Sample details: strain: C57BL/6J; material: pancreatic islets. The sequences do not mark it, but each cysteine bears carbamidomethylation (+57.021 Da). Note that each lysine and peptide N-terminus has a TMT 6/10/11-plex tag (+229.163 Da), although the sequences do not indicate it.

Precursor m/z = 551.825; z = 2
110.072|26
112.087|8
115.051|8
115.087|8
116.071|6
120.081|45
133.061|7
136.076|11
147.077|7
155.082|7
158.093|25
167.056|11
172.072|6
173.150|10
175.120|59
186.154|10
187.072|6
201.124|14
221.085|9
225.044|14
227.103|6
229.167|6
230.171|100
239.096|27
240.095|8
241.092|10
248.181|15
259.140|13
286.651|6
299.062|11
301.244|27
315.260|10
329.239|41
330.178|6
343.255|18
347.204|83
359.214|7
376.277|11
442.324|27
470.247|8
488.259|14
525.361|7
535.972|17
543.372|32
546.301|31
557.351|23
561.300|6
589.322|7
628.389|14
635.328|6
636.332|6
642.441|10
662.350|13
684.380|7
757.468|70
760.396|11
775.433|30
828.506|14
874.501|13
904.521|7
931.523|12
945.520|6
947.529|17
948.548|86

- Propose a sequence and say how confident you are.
  1. LVN(deam)AVGSGR: 0.99

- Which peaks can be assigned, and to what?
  {"175.120": "y(1)", "546.301": "y(6)", "760.396": "y(8)", "343.255": "b(1)", "442.324": "b(2)", "557.351": "b(3)", "628.389": "b(4)", "158.093": "y(1)-17", "315.260": "a(1)", "112.087": "imm R-17", "230.171": "tag ion"}

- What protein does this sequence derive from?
  Secretogranin-2 (Scg2, Q03517), residues 319 to 327.

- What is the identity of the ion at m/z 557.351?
  The ion b(3) accounts for m/z 557.351: the first 3 residues (LVN), charge 1+.

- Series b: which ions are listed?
  b1, b2, b3 and b4.